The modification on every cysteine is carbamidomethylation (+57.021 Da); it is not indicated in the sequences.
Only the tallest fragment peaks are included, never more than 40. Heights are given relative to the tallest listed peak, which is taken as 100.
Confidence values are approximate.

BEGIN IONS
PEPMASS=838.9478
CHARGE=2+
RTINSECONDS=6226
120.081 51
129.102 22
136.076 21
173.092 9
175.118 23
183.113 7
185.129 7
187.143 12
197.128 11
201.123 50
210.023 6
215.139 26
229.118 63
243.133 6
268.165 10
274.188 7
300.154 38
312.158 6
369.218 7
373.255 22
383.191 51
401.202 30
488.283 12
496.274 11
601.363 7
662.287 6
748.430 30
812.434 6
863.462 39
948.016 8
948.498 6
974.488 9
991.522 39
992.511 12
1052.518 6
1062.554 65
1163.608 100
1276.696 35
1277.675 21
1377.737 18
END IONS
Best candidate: DLATLTAQDFIDVVR (confidence 0.99)
Molecular formula: C74H121N19O25
Calculated mass: 1675.8781 Da
Matched intensity: 82%
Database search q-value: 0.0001
Measured neutral mass: 1675.881 Da
Peak annotations: y1 (175.118); y2 (274.188); y3 (373.255); y4 (488.283); y5 (601.363); y6 (748.430); y7 (863.462); y8 (991.522); y9 (1062.554); y10 (1163.608); y11 (1276.696); y12 (1377.737); b2 (229.118); b3 (300.154); b4 (401.202); y8-17 (974.488); b4-18 (383.191); a2 (201.123); AT internal (173.092); LA internal (185.129); TL-28 internal (187.143); TL-18 internal (197.128); TL internal (215.139); imm(F) (120.081)

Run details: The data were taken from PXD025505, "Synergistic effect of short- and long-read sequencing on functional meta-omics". The study compares short-read, long-read and hybrid metagenomic assemblies for gene and protein prediction. For one human fecal sample from a healthy volunteer, metatranscriptomic and metaproteomic data were used to check the metagenome-based protein predictions. The single metaproteomic run is searched against the predicted protein databases. Recorded for this sample: organism: human gut metagenome; material: feces; clinical group: healthy; extract: protein fraction from sequential DNA/RNA/protein extraction, in-gel tryptic digest. The sample was digested using trypsin. MS/MS acquired on Q Exactive HF.